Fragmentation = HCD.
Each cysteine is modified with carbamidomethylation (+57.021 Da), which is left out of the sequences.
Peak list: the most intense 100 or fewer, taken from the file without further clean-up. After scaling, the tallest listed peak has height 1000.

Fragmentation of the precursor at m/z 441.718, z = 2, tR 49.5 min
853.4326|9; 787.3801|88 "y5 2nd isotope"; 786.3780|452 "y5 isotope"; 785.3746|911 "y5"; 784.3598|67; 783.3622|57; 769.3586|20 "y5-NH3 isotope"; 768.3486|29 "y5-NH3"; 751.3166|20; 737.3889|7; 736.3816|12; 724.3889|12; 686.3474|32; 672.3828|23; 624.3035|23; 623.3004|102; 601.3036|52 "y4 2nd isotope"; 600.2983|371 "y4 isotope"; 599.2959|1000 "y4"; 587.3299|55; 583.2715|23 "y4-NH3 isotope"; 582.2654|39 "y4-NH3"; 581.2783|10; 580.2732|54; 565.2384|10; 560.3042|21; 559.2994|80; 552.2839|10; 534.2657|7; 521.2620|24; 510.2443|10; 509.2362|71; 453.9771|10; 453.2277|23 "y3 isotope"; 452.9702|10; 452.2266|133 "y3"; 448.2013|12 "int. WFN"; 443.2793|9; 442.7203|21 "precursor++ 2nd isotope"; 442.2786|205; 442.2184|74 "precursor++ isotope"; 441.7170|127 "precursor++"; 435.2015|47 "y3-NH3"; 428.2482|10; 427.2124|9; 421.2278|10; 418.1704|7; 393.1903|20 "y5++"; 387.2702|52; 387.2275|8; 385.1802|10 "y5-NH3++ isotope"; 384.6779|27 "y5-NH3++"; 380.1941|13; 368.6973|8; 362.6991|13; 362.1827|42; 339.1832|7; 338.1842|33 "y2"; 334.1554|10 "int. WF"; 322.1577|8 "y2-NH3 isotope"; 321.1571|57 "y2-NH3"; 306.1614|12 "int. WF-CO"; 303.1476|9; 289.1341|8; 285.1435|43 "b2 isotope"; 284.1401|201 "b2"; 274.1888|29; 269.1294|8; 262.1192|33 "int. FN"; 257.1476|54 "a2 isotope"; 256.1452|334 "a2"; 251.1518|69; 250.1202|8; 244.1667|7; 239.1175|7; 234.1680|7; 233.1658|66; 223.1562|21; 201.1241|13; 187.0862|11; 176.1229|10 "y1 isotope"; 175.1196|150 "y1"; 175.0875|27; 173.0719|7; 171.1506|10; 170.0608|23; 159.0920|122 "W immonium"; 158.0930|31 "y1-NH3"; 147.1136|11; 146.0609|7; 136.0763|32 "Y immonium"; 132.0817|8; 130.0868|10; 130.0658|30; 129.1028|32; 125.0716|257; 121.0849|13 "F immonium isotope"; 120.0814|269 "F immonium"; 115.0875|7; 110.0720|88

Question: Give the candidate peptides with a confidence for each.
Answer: PWFNYR
Chance of being right: 99%